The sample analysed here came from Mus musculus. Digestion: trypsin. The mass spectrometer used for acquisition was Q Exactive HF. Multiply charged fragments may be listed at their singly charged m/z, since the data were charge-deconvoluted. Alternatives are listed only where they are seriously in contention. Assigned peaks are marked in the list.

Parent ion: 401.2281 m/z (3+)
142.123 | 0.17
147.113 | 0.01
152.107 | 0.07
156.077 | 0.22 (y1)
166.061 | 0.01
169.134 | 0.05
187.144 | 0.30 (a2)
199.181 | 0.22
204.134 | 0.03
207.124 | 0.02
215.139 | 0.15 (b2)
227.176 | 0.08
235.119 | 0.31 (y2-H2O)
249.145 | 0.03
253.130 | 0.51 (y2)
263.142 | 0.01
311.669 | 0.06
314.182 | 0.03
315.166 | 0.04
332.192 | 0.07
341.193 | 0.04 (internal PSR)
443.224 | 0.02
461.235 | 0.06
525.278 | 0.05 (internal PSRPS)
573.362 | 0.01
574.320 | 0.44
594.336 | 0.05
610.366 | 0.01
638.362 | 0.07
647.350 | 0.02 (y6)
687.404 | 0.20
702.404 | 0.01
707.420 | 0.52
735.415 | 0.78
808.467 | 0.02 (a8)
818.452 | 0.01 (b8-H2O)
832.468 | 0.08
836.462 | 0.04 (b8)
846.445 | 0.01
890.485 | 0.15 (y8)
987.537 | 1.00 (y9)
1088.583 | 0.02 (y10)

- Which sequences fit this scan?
  #1 LTPSRPSPLPH (98%)

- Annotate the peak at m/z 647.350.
  At m/z 647.350: y6, corresponding to the last 6 residues (PSPLPH), charge 1+.